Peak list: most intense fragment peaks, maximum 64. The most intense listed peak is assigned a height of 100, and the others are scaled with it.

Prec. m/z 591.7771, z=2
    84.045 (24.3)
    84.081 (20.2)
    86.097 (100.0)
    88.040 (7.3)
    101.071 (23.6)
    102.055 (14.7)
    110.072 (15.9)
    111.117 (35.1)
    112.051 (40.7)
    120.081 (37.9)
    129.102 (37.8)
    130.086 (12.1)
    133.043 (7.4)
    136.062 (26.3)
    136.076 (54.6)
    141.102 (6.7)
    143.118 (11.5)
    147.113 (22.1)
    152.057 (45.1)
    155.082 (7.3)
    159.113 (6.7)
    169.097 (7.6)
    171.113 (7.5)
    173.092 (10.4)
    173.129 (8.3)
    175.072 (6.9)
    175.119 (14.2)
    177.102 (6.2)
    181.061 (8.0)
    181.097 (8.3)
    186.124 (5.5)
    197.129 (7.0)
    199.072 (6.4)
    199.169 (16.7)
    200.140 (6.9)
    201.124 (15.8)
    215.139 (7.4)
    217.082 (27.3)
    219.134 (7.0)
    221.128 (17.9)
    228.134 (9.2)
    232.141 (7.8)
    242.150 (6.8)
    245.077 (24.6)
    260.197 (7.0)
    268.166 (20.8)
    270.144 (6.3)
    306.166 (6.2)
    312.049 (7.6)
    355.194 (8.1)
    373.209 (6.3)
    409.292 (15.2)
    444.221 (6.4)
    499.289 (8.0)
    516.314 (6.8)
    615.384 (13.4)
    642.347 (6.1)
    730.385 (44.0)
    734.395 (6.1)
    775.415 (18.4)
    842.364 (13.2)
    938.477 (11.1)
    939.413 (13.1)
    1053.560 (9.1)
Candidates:
- DEYC(+57.02)VQQLK | 95%
Chemical formula: C50H79N13O18S | Precursor mass error: +0.8 ppm | Backbone bonds with an ion: 6 of 8 | Order taken from the database: D1-E2
Peaks accounted for:
m/z 86.10: immonium L/I
m/z 136.08: immonium Y
m/z 129.10: y1-H2O
m/z 217.08: a2
m/z 245.08: b2
m/z 84.05: immonium E-H2O
m/z 101.07: immonium Q
m/z 147.11: y1
m/z 84.08: immonium K-NH3
m/z 775.42: y6
m/z 102.06: immonium E
m/z 615.38: y5
m/z 130.09: y1-NH3
m/z 938.48: y7
m/z 499.29: y4-NH3
m/z 133.04: immonium C(cam)
m/z 88.04: a1
m/z 260.20: y2
m/z 516.31: y4

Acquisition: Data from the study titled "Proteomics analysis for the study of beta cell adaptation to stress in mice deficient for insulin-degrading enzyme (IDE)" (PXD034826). The sample derives from Mus musculus. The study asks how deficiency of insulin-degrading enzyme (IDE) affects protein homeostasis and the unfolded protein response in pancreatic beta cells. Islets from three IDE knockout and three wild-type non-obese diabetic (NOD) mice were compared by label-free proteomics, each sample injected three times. The sample: strain: NOD; material: pancreatic islets. Proteins were proteolysed with trypsin. MS used: timsTOF. Peaks come from MaxQuant's processed lists, in which most multiply charged fragments are given as 1+.